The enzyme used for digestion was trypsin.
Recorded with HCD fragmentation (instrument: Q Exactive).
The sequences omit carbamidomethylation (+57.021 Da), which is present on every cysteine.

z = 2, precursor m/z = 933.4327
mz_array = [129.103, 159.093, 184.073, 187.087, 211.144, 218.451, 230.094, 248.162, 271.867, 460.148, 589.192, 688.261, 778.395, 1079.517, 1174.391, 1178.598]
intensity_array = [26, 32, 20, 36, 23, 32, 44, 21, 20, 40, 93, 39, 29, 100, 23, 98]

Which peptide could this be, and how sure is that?
[+43.0058]-WDDEVVSDVCAWITK, 90%

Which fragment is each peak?
y1-H2O = 129.103 | immonium W = 159.093 | b1 = 230.094 | y2 = 248.162 | b3 = 460.148 | b4 = 589.192 | b5 = 688.261 | y6 = 778.395 | y9 = 1079.517 | y10 = 1178.598

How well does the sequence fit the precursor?
The m/z should be 933.4224 in theory, so the error is +11.1 ppm.